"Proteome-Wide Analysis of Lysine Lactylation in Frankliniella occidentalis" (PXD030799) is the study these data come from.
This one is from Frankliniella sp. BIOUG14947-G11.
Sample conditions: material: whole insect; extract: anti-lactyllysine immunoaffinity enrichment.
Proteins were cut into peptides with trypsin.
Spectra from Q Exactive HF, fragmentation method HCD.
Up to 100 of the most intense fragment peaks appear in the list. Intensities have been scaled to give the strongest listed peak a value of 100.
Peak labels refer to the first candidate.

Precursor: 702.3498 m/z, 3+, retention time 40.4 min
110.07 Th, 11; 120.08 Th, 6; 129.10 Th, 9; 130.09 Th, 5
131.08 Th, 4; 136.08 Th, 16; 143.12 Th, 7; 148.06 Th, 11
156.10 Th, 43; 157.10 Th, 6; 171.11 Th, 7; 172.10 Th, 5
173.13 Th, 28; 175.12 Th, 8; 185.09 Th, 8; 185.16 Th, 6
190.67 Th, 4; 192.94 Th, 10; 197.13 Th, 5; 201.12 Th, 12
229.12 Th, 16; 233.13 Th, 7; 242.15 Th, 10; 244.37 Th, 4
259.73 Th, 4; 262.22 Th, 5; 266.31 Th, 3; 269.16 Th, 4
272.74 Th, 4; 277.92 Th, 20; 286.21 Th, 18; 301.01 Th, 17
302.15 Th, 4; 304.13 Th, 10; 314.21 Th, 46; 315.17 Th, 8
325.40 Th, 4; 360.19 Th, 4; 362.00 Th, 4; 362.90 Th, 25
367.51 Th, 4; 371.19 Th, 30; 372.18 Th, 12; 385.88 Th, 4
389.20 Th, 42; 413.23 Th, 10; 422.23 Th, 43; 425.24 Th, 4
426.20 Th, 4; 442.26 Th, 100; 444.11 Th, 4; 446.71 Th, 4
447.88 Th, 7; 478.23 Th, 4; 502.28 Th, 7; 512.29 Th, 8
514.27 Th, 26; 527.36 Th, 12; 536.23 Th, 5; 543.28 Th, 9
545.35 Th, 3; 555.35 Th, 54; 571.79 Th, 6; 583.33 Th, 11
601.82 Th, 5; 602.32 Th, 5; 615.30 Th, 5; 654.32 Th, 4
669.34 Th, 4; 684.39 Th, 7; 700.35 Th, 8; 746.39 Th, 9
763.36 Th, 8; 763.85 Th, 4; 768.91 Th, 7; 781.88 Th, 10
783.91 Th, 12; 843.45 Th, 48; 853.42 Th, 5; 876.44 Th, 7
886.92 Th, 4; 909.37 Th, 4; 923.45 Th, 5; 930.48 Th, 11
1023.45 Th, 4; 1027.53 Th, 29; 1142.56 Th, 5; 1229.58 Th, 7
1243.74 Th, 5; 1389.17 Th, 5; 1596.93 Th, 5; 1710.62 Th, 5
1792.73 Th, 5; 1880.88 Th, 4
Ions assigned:
y1 +R	175.12
y3 +TH	413.23
y4 +V	512.29
y5 +A	583.33
y6 +Y	746.39
y7 +P	843.45
y7^2	422.23
y8 +S	930.48
y9 +P	1027.53
y9^2	514.27
y10 +D	1142.56
y10^2	571.79
y11 +S	1229.58
y11^2	615.30
y13^2 +GI	700.35
y14^2 +Y	781.88
b2 +VE	229.12
b4 +NK[Lactyl]	543.28
b6 +YG	763.36
b7 +I	876.44
a2	201.12
a3	315.17
int(NK[Lactyl]Y)	478.23
immonium H	110.07
immonium Y	136.08
Suggested sequence: VENK[Lactyl]YGISDPSPYAVTHR
Assignment confidence: fairly confident
Runners-up: none
Modifications: lactylation on K4; Formula: C93H141N25O31; Mass error: +2.4 ppm; Share of listed intensity explained: 31%; Bond coverage: 14 of 17; Residues the ladder does not order: V1-E2, N3-K4, T16-H17